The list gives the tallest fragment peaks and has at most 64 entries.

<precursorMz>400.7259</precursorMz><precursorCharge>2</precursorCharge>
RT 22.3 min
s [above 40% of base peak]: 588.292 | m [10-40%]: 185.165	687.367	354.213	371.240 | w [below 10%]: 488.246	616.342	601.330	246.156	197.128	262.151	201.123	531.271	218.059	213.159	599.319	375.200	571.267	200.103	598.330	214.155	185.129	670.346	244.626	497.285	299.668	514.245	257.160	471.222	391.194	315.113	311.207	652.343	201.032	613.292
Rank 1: LVGC[+57.0215]PVR (0.99)
Mods: carbamidomethylation on C4 | Molecular formula: C34H61N11O9S | Explained intensity: 75% | Bonds covered: 4 of 6 | Protein: Phosphodiesterase (LMXM_15_1480, E9AQE4) | Residues: 117-123 | Measured neutral mass: 799.437 Da | Order taken from the database: P5-R7
Matched peaks:
371.24: y3
531.27: y4
588.29: y5
687.37: y6
213.16: b2
257.16: y2-NH3
354.21: y3-NH3
514.25: y4-NH3
571.27: y5-NH3
185.17: a2
197.13: int. PV
218.06: int. GC[+57.0215]
315.11: int. GC[+57.0215]P

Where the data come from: Sample origin: Leishmania mexicana MHOM/GT/2001/U1103. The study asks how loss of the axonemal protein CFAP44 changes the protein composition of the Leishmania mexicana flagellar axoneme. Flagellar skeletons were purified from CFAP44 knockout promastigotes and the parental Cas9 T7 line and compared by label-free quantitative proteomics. The sample: strain: MHOM/GT/2001/U1103 Cas9 T7; material: flagellar skeletons (axonemes) of promastigotes; genotype: parental (Cas9 T7); extract: detergent- and salt-insoluble flagellar skeleton fraction. The proteins had been digested by trypsin. Fragmentation by HCD; spectra measured on Q Exactive.